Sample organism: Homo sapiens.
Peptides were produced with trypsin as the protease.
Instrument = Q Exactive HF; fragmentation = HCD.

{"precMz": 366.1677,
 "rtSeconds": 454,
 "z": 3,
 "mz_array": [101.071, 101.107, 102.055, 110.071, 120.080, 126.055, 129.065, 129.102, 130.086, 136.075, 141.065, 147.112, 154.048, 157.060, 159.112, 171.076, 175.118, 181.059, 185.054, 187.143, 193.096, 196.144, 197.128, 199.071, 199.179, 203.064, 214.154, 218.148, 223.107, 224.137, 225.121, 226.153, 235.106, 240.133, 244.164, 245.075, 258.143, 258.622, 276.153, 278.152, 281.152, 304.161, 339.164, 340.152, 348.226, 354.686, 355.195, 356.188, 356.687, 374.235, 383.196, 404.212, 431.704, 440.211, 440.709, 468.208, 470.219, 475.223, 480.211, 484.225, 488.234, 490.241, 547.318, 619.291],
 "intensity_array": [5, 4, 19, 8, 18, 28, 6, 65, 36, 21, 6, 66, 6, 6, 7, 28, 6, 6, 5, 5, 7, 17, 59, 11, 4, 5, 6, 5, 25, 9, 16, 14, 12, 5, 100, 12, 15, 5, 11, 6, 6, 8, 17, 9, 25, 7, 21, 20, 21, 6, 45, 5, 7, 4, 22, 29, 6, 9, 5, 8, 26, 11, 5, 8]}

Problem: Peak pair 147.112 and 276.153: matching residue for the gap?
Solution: For a gap of 129.041, the match is glutamate (E), with residue mass 129.043.

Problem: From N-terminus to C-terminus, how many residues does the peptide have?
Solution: The peptide is 9 residues long.

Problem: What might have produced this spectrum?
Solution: ESDGFREEK
Confidence in the match: 0.99

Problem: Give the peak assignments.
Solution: immonium K = 101.107, a1 = 102.055, immonium F = 120.080, y1-H2O = 129.102, y1-NH3 = 130.086, y1 = 147.112, b2-H2O = 199.071, y2-H2O = 258.143, y2 = 276.153, y4++ = 281.152, y5++ = 354.686, y6++ = 383.196, y7-H2O++ = 431.704, y7++ = 440.709, y8-H2O++ = 475.223, y8++ = 484.225, int(GFRE) = 490.241